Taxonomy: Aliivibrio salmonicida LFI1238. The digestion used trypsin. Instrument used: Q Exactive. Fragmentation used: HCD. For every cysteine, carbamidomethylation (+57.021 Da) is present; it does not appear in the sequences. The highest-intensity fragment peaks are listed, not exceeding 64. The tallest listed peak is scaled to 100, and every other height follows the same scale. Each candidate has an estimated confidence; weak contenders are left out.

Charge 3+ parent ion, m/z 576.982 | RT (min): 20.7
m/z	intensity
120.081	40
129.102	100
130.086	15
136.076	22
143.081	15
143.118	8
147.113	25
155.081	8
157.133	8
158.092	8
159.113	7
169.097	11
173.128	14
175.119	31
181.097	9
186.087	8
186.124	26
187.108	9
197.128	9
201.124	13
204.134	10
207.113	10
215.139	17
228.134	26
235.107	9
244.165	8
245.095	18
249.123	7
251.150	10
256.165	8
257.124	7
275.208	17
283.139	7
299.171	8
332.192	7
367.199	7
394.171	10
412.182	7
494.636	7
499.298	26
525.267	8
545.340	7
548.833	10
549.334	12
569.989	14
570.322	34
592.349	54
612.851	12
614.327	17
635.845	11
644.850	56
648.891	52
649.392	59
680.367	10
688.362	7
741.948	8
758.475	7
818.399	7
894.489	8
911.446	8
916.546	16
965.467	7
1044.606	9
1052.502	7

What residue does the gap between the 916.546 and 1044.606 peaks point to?
The interval measures 128.060 and matches glutamine (Q), residue mass 128.059.

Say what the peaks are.
ion	m/z
y(1)	147.113
y(2)	275.208
y(7)	758.475
y(9)	916.546
y(10)	1044.606
y(12)++	644.850
y(13)++	680.367
b(2)	143.081
b(3)	256.165
y(1)-H2O	129.102
y(1)-NH3	130.086
y(12)-CH4SO++	612.851
y(12)-H2O++	635.845

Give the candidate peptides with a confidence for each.
#1 AAINAPM(+15.99)QGTAADIIKK | confident

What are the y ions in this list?
y1, y2, y7, y9, y10, y12 and y13.